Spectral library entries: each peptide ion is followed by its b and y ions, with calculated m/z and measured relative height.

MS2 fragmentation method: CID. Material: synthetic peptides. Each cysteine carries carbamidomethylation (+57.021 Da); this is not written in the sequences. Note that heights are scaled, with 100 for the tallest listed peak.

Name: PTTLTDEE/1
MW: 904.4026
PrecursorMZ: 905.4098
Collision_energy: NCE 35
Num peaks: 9
300.155 2 b3
413.239 26 b4
493.178 8 y4
514.287 34 b5
606.262 10 y5
629.314 100 b6
707.309 28 y6
758.357 84 b7
808.357 1 y7

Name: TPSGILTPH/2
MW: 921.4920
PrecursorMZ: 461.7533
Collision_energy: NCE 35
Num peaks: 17
156.077 18 y1
199.108 38 b2
253.130 46 y2
286.140 5 b3
290.676 4 y5²⁺
343.161 9 b4
354.177 34 y3
362.703 8 y7²⁺
411.229 100 y8²⁺
456.245 27 b5
467.261 18 y4
569.329 22 b6
580.345 18 y5
637.367 24 y6
670.377 8 b7
724.399 56 y7
767.430 7 b8

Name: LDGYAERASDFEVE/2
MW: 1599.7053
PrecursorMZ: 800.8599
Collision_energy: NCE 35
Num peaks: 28
247.129 5 y2
376.171 5 y3
403.196 1 b7²⁺
449.203 2 b4
520.240 2 b5
523.240 6 y4
539.744 2 b10²⁺
541.243 2 y9²⁺
613.278 10 b11²⁺
638.267 3 y5
649.283 7 b6
658.294 1 y11²⁺
677.799 58 b12²⁺
686.804 6 y12²⁺
725.299 5 y6
727.333 100 b13²⁺
744.318 7 y13²⁺
805.384 3 b7
876.421 9 b8
952.437 4 y8
963.453 12 b9
1078.480 17 b10
1081.480 5 y9
1152.517 6 y10
1225.548 21 b11
1354.591 33 b12
1372.602 5 y12
1453.659 3 b13

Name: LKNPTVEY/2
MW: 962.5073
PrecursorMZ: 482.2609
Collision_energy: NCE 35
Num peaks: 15
182.081 65 y1
242.186 35 b2
311.124 19 y2
327.203 1 b6²⁺
356.229 22 b3
391.724 29 b7²⁺
410.192 10 y3
453.282 3 b4
511.240 5 y4
554.330 12 b5
608.293 30 y5
653.398 66 b6
722.336 65 y6
782.441 100 b7
850.430 8 y7

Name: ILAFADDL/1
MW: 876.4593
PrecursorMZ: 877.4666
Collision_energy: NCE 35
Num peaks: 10
298.213 6 b3
362.156 3 y3
433.193 6 y4
445.281 13 b4
516.318 22 b5
580.261 65 y5
631.345 40 b6
651.298 51 y6
746.372 100 b7
764.383 5 y7

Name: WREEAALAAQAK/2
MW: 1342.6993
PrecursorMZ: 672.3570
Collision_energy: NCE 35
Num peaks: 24
218.150 19 y2
343.188 15 b2
346.208 12 y3
372.177 2 b6²⁺
417.246 32 y4
428.719 13 b7²⁺
436.745 2 y9²⁺
464.238 35 b8²⁺
472.230 10 b3
488.283 36 y5
499.756 21 b9²⁺
501.267 2 y10²⁺
563.786 13 b10²⁺
579.317 7 y11²⁺
599.304 30 b11²⁺
601.367 74 y6
743.441 65 y8
856.431 80 b7
872.484 12 y9
927.468 99 b8
998.505 100 b9
1001.526 29 y10
1126.564 94 b10
1197.601 69 b11

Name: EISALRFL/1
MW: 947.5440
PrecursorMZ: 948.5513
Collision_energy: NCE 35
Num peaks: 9
401.203 6 b4
435.271 5 y3
514.287 6 b5
548.355 4 y4
619.393 5 y5
670.388 53 b6
706.425 9 y6
817.457 35 b7
819.509 100 y7

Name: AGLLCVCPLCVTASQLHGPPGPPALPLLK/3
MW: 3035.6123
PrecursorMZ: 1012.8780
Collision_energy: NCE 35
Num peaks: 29
327.731 1 y6²⁺
355.234 2 b4
470.334 2 y4
501.821 1 y10²⁺
515.265 3 b5
614.333 6 b6
774.364 5 b7
811.475 2 y16²⁺
846.993 2 y17²⁺
848.560 2 y8
897.517 7 y18²⁺
940.963 1 b17²⁺
947.051 4 y19²⁺
969.473 1 b18²⁺
984.501 3 b9
1027.067 4 y20²⁺
1083.609 3 y21²⁺
1099.687 4 y11
1132.135 67 y22²⁺
1144.531 1 b10
1156.709 6 y12
1212.151 100 y23²⁺
1243.600 1 b11
1261.685 40 y24²⁺
1284.150 2 b25²⁺
1293.768 1 y13
1341.700 44 y25²⁺
1398.242 6 y26²⁺
1445.761 1 b28²⁺